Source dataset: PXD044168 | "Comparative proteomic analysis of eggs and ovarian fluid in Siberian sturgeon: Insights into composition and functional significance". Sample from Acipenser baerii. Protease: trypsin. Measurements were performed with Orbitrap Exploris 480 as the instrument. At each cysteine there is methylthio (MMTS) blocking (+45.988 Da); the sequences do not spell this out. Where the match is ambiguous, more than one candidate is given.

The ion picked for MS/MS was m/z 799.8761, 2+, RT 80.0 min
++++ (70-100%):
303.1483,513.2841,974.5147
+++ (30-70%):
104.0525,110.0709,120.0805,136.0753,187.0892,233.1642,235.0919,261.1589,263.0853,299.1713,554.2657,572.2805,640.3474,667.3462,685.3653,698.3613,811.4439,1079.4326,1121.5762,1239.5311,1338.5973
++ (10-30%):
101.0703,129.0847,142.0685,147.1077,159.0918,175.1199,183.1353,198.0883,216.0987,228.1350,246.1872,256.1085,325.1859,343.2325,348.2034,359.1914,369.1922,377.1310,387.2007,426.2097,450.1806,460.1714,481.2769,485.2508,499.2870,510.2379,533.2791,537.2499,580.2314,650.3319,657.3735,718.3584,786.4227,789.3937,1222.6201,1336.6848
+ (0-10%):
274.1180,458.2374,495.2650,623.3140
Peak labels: Imm-Q (101.07) | Imm-M (104.05) | Imm-H (110.07) | Imm-F (120.08) | Imm-Y (136.08) | internal NT-H2O (198.09) | internal NT (216.10) | a2 (235.09) | b2 (263.09) | internal LGQ (299.17) | y2 (303.15) | internal PIH (348.20) | b3 (377.13) | b4-H2O (460.17) | y4 (513.28) | y6 (698.36) | y7 (811.44) | y8 (974.51) | y9 (1121.58) | y10 (1222.62) | y11 (1336.68)
Peptide call: MMNTFYLGQPIHF - tentative, 50%; MMNTFYIGQPIHF - tentative, 50%
The sequence fits with Ile and with Leu.
Observed mass: 1597.738 Da